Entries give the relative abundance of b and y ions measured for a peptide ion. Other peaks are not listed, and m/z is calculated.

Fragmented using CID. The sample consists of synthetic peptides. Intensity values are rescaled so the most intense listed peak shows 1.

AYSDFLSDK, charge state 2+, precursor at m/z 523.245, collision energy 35
BEGIN PEAKS
235.11 (rel. int. 0.24) b2
262.14 (rel. int. 0.01) y2
322.14 (rel. int. 0.04) b3
349.17 (rel. int. 0.08) y3
437.17 (rel. int. 0.02) b4
462.26 (rel. int. 0.04) y4
487.73 (rel. int. 0.05) y8²⁺
584.24 (rel. int. 0.02) b5
609.32 (rel. int. 0.05) y5
697.32 (rel. int. 0.05) b6
724.35 (rel. int. 0.09) y6
811.38 (rel. int. 1.00) y7
899.38 (rel. int. 0.01) b8
974.45 (rel. int. 0.01) y8
END PEAKS

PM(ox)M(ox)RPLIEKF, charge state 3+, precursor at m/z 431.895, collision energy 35
BEGIN PEAKS
166.09 (rel. int. 0.56) y1
245.10 (rel. int. 0.11) b2
274.62 (rel. int. 0.11) b4²⁺
294.18 (rel. int. 0.11) y2
373.73 (rel. int. 0.06) y6²⁺
379.69 (rel. int. 0.17) b6²⁺
423.22 (rel. int. 0.44) y3
436.23 (rel. int. 0.11) b7²⁺
500.75 (rel. int. 0.56) b8²⁺
525.29 (rel. int. 0.17) y8²⁺
536.31 (rel. int. 0.06) y4
548.23 (rel. int. 0.06) b4
564.80 (rel. int. 1.00) b9²⁺
598.81 (rel. int. 0.28) y9²⁺
871.45 (rel. int. 0.06) b7
1000.50 (rel. int. 0.06) b8
END PEAKS

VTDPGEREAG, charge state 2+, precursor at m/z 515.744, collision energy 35
BEGIN PEAKS
201.12 (rel. int. 0.15) b2
316.15 (rel. int. 0.24) b3
358.17 (rel. int. 0.32) y7²⁺
378.19 (rel. int. 0.05) b7²⁺
413.20 (rel. int. 0.01) b4
415.69 (rel. int. 0.47) y8²⁺
432.22 (rel. int. 0.05) y4
442.71 (rel. int. 0.04) b8²⁺
466.21 (rel. int. 0.09) y9²⁺
470.22 (rel. int. 0.04) b5
478.23 (rel. int. 0.45) b9²⁺
561.26 (rel. int. 0.02) y5
599.27 (rel. int. 0.03) b6
618.28 (rel. int. 0.06) y6
715.34 (rel. int. 1.00) y7
755.37 (rel. int. 0.03) b7
830.36 (rel. int. 0.54) y8
884.41 (rel. int. 0.03) b8
931.41 (rel. int. 0.04) y9
END PEAKS

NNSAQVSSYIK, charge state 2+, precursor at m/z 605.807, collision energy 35
BEGIN PEAKS
229.09 (rel. int. 0.14) b2
260.20 (rel. int. 0.03) y2
299.17 (rel. int. 0.03) y5²⁺
316.13 (rel. int. 0.06) b3
387.16 (rel. int. 0.03) b4
423.26 (rel. int. 0.04) y3
510.29 (rel. int. 0.12) y4
515.22 (rel. int. 0.06) b5
548.79 (rel. int. 0.03) y10²⁺
597.32 (rel. int. 1.00) y5
614.29 (rel. int. 0.05) b6
696.39 (rel. int. 0.20) y6
701.32 (rel. int. 0.04) b7
788.35 (rel. int. 0.01) b8
824.45 (rel. int. 0.28) y7
895.49 (rel. int. 0.28) y8
951.42 (rel. int. 0.03) b9
982.52 (rel. int. 0.39) y9
1064.50 (rel. int. 0.11) b10
END PEAKS

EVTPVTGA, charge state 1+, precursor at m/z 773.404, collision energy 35
BEGIN PEAKS
248.12 (rel. int. 0.03) y3
330.17 (rel. int. 0.03) b3
347.19 (rel. int. 0.01) y4
427.22 (rel. int. 0.03) b4
444.25 (rel. int. 1.00) y5
526.29 (rel. int. 0.16) b5
627.33 (rel. int. 0.26) b6
684.36 (rel. int. 0.17) b7
END PEAKS

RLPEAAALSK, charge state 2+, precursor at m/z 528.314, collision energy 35
BEGIN PEAKS
234.14 (rel. int. 0.42) y2
270.19 (rel. int. 0.08) b2
319.68 (rel. int. 0.11) b6²⁺
347.23 (rel. int. 0.18) y3
355.20 (rel. int. 0.11) b7²⁺
367.25 (rel. int. 0.13) b3
393.72 (rel. int. 0.03) y8²⁺
411.75 (rel. int. 0.11) b8²⁺
418.27 (rel. int. 0.13) y4
455.26 (rel. int. 0.13) b9²⁺
489.30 (rel. int. 0.05) y5
496.29 (rel. int. 0.29) b4
560.34 (rel. int. 0.16) y6
567.32 (rel. int. 0.13) b5
638.36 (rel. int. 0.32) b6
709.40 (rel. int. 0.84) b7
786.44 (rel. int. 0.13) y8
822.48 (rel. int. 1.00) b8
899.52 (rel. int. 0.08) y9
909.52 (rel. int. 0.39) b9
END PEAKS

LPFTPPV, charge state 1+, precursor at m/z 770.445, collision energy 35
BEGIN PEAKS
312.19 (rel. int. 1.00) y3
358.21 (rel. int. 0.02) b3
413.24 (rel. int. 0.13) y4
459.26 (rel. int. 0.18) b4
556.31 (rel. int. 0.06) b5
653.37 (rel. int. 0.11) b6
657.36 (rel. int. 0.07) y6
END PEAKS

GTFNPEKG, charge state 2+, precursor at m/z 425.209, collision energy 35
BEGIN PEAKS
159.08 (rel. int. 0.28) b2
204.13 (rel. int. 0.38) y2
306.14 (rel. int. 0.07) b3
333.18 (rel. int. 0.06) y3
346.17 (rel. int. 1.00) y6²⁺
387.69 (rel. int. 0.47) b7²⁺
396.70 (rel. int. 0.10) y7²⁺
420.19 (rel. int. 0.06) b4
430.23 (rel. int. 0.47) y4
517.24 (rel. int. 0.03) b5
544.27 (rel. int. 0.69) y5
646.28 (rel. int. 0.44) b6
691.34 (rel. int. 0.94) y6
774.38 (rel. int. 0.05) b7
END PEAKS